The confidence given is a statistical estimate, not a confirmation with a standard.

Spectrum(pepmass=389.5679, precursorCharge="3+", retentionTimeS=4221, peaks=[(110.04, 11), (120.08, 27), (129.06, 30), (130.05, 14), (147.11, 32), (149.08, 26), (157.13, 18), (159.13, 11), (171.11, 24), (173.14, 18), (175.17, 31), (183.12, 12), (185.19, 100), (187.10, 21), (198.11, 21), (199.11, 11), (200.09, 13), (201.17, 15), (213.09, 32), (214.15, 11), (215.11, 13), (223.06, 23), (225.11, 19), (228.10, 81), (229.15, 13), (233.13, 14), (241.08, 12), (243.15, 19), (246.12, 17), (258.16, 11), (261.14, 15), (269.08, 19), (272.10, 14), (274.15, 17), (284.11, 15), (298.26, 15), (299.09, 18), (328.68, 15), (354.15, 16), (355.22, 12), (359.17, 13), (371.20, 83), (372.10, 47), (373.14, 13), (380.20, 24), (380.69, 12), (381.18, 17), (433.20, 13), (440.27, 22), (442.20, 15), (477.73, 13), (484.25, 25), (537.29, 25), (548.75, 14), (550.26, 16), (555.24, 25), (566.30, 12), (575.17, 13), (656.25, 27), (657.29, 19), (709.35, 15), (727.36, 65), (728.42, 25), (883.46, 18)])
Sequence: LVAGVATALSHK
Confidence: 99%
Modified residues: none
Chemical formula: C52H91N15O15
Theoretical neutral mass: 1165.6819 Da
Error: -0.0 ppm
Matched intensity: 43%
Backbone bonds with an ion: 8 of 11
Protein match: Hemoglobin subunit epsilon-Y2 (Hbb-y, P02104)
Order not shown by the fragments: L1-V2, A3-V5
Peak labels: 110.04 = imm H; 129.06 = y1-H2O; 147.11 = y1; 185.19 = a2; 213.09 = b2; 284.11 = y2; 328.68 = y6^2; 354.15 = y3-NH3; 371.20 = y3; 433.20 = b10-H2O^2 or y9-H2O^2; 440.27 = b5; 442.20 = y9^2 or b10^2; 477.73 = y10^2; 484.25 = y4; 537.29 = y5-H2O; 555.24 = y5; 656.25 = y6; 727.36 = y7; 728.42 = y7+i; 883.46 = y9 or b10

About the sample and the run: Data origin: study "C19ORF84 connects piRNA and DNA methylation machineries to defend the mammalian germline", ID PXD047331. The sample originates from Mus musculus. Proteins were digested with trypsin. These are HCD spectra acquired on Orbitrap Fusion Lumos. Low-resolution MS/MS; allow 0.5 m/z on fragment masses.